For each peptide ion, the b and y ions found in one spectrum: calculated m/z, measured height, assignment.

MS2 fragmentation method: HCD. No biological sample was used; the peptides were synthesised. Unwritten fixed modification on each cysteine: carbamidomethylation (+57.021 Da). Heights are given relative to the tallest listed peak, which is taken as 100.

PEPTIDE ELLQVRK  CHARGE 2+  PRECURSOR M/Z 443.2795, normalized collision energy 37
'756.509','6' <y6>
'739.446','3' <b6>
'643.425','89' <y5>
'530.341','100' <y4>
'484.277','1' <b4>
'402.282','33' <y3>
'378.758','3' <y6++>
'322.216','13' <y5++>
'303.214','18' <y2>
'265.674','4' <y4++>
'243.134','23' <b2>
'147.113','7' <y1>

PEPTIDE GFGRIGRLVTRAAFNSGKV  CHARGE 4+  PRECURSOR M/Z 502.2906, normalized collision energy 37
'808.960','8' <b15++>
'744.426','8' <b7>
'630.359','64' <b18+++>
'588.325','56' <b6>
'587.660','100' <b17+++>
'568.653','49' <b16+++>
'539.643','44' <b15+++>
'530.314','21' <y15+++>
'501.628','13' <b14+++>
'418.220','8' <b4>
'405.247','10' <b11+++>
'372.717','21' <b7++>
'326.177','4' <y6++>
'303.203','4' <y3>
'246.181','12' <y2>
'205.097','6' <b2>
'118.086','50' <y1>

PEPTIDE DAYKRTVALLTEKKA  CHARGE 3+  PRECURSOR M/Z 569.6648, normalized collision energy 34
'1361.742','9' <b12>
'1232.700','6' <b11>
'1131.652','18' <b10>
'1018.568','35' <b9>
'905.484','30' <b8>
'873.540','14' <y8>
'834.447','15' <b7>
'802.503','15' <y7>
'760.962','34' <y13++>
'745.422','25' <b13++>
'735.378','13' <b6>
'689.419','40' <y6>
'681.375','22' <b12++>
'679.430','30' <y12++>
'634.331','7' <b5>
'616.854','7' <b11++>
'615.382','8' <y11++>
'576.335','64' <y5>
'566.330','23' <b10++>
'509.788','55' <b9++>
'475.287','16' <y4>
'453.246','20' <b8++>
'437.274','6' <y8++>
'417.727','16' <b7++>
'401.755','9' <y7++>
'368.193','9' <b6++>
'350.135','6' <b3>
'346.245','43' <y3>
'345.213','10' <y6++>
'317.669','5' <b5++>
'288.671','11' <y5++>
'218.150','100' <y2>
'187.071','35' <b2>

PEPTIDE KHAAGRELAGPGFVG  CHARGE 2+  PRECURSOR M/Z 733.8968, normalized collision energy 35
'1338.691','11' <y14>
'1292.686','11' <b13>
'1201.632','100' <y13>
'1145.617','17' <b12>
'1130.595','40' <y12>
'1059.558','16' <y11>
'991.543','28' <b10>
'934.522','22' <b9>
'846.436','3' <y9>
'750.401','7' <b7>
'696.381','16' <b14++>
'669.849','19' <y14++>
'646.847','54' <b13++>
'621.358','4' <b6>
'604.309','3' <y7>
'573.312','67' <b12++>
'544.802','7' <b11++>
'533.272','12' <y6>
'496.275','11' <b10++>
'476.250','19' <y5>
'467.764','3' <b9++>
'408.235','6' <b4>
'337.198','19' <b3>
'322.176','4' <y3>
'266.161','38' <b2>
'175.108','23' <y2>

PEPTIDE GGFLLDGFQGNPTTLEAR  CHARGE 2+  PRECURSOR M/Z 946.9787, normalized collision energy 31
'1518.759','25' <b15>
'1518.755','25' <y14>
'1405.675','79' <b14>
'1405.671','79' <y13>
'1290.644','60' <y12>
'1233.622','25' <y11>
'1086.554','61' <y10>
'958.495','91' <y9>
'901.474','19' <y8>
'787.431','100' <y7>
'589.330','17' <y5>
'488.287','40' <b5>
'488.283','40' <y4>
'375.203','92' <b4>
'375.199','92' <y3>
'262.119','78' <b3>
'246.156','32' <y2>
'175.119','25' <y1>

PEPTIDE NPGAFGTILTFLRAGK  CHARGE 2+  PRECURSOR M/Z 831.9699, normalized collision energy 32
'1323.778','78' <y12>
'1176.710','88' <y11>
'1119.688','53' <y10>
'1018.641','28' <y9>
'905.557','67' <y8>
'792.473','43' <y7>
'774.948','100' <y15++>
'662.393','23' <y12++>
'340.162','37' <b4>
'275.171','18' <y3>
'269.124','29' <b3>
'212.103','58' <b2>
'204.134','24' <y2>
'147.113','64' <y1>